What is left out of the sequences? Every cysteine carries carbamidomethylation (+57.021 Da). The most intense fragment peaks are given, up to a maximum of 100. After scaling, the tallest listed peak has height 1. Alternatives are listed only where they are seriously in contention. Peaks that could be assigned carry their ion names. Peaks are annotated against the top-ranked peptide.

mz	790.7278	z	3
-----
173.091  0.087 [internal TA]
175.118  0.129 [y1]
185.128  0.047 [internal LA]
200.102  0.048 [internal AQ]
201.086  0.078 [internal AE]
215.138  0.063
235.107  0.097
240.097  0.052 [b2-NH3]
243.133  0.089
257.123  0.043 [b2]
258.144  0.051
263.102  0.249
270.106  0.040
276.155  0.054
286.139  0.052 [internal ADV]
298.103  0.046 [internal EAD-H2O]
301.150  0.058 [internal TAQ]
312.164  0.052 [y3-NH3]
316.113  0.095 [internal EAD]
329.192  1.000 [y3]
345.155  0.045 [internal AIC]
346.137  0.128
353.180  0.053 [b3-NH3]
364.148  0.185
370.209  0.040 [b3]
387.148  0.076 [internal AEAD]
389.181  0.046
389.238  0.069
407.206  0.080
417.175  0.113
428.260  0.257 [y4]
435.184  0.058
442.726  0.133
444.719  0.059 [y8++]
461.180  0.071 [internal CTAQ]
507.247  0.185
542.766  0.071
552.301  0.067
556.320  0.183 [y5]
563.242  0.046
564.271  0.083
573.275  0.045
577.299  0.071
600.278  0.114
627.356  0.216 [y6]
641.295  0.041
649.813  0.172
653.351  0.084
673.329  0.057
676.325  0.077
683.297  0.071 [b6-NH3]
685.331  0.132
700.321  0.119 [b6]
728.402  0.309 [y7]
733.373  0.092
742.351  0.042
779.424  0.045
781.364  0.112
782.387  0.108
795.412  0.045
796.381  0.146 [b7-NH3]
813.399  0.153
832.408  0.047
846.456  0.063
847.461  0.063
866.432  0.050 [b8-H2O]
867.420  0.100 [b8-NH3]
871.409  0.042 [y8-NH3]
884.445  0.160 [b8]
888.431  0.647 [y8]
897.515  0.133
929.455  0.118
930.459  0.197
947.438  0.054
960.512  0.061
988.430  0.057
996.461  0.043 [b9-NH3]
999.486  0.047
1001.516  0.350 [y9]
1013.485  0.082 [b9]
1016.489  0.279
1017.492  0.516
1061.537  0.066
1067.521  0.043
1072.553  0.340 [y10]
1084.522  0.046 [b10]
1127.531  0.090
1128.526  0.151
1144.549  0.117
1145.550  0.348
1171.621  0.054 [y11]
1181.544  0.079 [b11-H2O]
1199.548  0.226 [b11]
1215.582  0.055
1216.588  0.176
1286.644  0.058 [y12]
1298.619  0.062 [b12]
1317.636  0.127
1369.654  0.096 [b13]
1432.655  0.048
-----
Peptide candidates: {"QQLSDQLAEADVAICTAQVPGR": "99%"}
Mass error: -1.2 ppm | Explained intensity: 49% | Bond coverage: 16 of 21 | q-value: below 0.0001

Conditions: Recorded for this sample: organism: Synechococcus; treatment: cyanophage infection. Peptides were produced with trypsin as the protease. Setup: Q Exactive, HCD.